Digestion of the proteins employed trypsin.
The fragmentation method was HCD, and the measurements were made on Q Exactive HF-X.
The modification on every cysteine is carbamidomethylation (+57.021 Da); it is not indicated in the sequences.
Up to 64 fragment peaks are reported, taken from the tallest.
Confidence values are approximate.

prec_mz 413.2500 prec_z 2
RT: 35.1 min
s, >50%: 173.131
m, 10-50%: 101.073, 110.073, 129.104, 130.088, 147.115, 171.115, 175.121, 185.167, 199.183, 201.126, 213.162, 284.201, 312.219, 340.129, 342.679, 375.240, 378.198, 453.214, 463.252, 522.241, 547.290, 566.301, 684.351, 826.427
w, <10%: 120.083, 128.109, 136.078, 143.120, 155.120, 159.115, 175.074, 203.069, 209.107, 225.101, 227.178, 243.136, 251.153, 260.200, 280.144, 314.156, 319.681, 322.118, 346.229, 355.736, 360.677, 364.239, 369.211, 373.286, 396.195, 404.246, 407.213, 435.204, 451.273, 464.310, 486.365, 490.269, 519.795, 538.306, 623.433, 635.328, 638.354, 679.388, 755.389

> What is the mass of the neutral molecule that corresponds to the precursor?
Result 824.485 Da; calc: (m/z − 1.00728) × 2.

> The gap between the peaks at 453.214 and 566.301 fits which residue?
The gap is 113.087, which matches leucine or isoleucine (L/I), residue mass 113.084.

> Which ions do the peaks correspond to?
147.12 → y1
260.20 → y2
373.29 → y3
623.43 → y5
312.22 → y5^2
355.74 → y6^2
203.07 → b2
340.13 → b3
453.21 → b4
566.30 → b5
679.39 → b6
129.10 → y1-H2O
130.09 → y1-NH3
322.12 → b3-H2O
435.20 → b4-H2O
175.07 → a2
538.31 → a5
404.25 → parent-H2O^2
364.24 → int(HLL)
451.27 → int(SHLL)
110.07 → imm H

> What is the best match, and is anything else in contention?
DSHLLLK (confident)

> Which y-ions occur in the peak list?
y1, y2, y3, y5 and y6.